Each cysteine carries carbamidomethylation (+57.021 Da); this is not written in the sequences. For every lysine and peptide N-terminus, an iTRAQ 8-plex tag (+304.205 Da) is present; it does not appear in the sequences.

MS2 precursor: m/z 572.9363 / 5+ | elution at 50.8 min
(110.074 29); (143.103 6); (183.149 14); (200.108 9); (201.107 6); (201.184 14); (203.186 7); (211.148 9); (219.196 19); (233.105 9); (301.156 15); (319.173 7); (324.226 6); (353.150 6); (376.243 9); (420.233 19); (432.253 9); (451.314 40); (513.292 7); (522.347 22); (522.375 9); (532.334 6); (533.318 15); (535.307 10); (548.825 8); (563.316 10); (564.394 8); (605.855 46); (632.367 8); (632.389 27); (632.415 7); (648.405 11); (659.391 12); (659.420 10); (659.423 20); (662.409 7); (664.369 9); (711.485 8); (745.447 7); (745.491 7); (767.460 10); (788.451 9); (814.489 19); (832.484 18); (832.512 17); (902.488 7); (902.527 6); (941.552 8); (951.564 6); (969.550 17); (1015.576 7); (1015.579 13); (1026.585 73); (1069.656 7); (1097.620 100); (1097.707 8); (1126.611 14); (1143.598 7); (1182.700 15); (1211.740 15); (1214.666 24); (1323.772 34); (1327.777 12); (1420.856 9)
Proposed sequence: DLVLSHGALLPLLAQLNEHAK
Confidence in the match: 0.50
Alternatives: DLVLSHGALIPLLAQLNEHAK, probability 0.50
The sequence fits with Ile and with Leu.
Observed mass: 2859.645 Da
Fragment assignments (first sequence): 110.074 -> Imm-H; 324.226 -> internal LLP; 420.233 -> b1; 451.314 -> y1; 522.347 -> y2; 533.318 -> b2; 563.316 -> y7-H2O^2; 605.855 -> b9^2; 632.389 -> b3; 659.420 -> y3; 662.409 -> b10^2; 664.369 -> y9^2; 767.460 -> b12^2; 788.451 -> y4; 814.489 -> y20^3; 832.512 -> b5; 902.488 -> y5; 951.564 -> b6-H2O; 969.550 -> b6; 1015.579 -> y6; 1026.585 -> b7; 1097.620 -> b8; 1126.611 -> y7-NH3; 1214.666 -> y8; 1323.772 -> b10; 1327.777 -> y9; 1420.856 -> b11

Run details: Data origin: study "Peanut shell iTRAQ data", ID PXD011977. The sample comes from Arachis hypogaea. Sample details: run type: fraction series; material: shell; extract: high-pH reversed-phase peptide fraction; itraq channels: mixed treatment conditions. Digest: trypsin. Instrument = TripleTOF 5600.